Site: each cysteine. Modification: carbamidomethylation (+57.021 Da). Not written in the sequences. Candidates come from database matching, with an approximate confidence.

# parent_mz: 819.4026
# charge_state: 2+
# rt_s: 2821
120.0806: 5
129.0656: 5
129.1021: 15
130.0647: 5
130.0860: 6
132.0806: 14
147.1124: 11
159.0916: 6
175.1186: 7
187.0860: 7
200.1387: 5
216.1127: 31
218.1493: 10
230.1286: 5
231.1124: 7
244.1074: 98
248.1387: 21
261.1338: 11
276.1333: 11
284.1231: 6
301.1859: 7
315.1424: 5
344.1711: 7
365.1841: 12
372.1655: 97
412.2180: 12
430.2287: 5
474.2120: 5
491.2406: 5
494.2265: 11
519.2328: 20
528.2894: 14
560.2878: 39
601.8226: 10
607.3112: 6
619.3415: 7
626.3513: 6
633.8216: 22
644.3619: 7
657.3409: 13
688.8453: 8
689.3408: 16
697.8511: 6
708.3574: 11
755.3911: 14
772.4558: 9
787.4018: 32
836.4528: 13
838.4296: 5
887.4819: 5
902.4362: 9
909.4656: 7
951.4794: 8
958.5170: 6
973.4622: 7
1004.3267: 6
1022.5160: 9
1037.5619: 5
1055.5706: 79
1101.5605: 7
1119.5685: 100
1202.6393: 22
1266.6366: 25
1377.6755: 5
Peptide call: GWQFPADKTIEM[Oxidation]AK
Conf.: secure
Molecular formula: C74H112N18O22S | Calculated monoisotopic mass: 1636.7919 Da | Share of listed intensity explained: 86% | Bonds covered: 12 of 13 | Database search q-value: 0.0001 | Taxon: Moorella thermoacetica | Order not shown by the fragments: G1-W2
Matched peaks: y10 1119.5685, b2 244.1074, b3 372.1655, y10-CH4SO 1055.5706, y10^2+ 560.2878, p-CH4SO^2+ 787.4018, a2 216.1127, y11 1266.6366, y11-CH4SO 1202.6393, y11^2+ 633.8216, internal QF-CO 248.1387, b4 519.2328, y12-NH3^2+ 689.3408, y1-H2O 129.1021, y10-CH4SO^2+ 528.2894, y7 836.4528, internal PADK 412.2180, y3 365.1841, y1 147.1124, internal QF 276.1333, y6 708.3574, y4 494.2265, y2 218.1493, y11-CH4SO^2+ 601.8226, y9 1022.5160, y7-CH4SO 772.4558, y12-H2O^2+ 688.8453, y8 951.4794, y10-H2O 1101.5605, a3 344.1711, y6-CH4SO 644.3619, y3-CH4SO 301.1859, y5 607.3112, internal PAD 284.1231, internal PADKTI 626.3513, y12^2+ 697.8511, y1-NH3 130.0860, y9-CH4SO 958.5170, imm W 159.0916, y4-CH4SO 430.2287, internal WQ 315.1424, y8-CH4SO 887.4819, y12-NH3 1377.6755, imm F 120.0806, a4 491.2406, y2-H2O 200.1387

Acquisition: The sample was taken from Moorella thermoacetica ATCC 39073. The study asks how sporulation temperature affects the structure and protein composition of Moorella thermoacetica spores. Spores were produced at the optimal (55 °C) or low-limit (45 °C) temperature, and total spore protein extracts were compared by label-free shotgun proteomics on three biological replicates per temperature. Spores lysed by bead beating, proteins given a short SDS-PAGE migration and in-gel trypsin digestion; nanoLC C18 75-min gradient on a Q Exactive Plus, data-dependent HCD, label-free spectral counting. Experimental condition: strain: ATCC 39073; material: spores; treatment: sporulation at 55 °C; medium: meat liver agar; extract: total spore protein extract. The digesting enzyme was trypsin. Recorded with HCD fragmentation (instrument: Exactive Plus).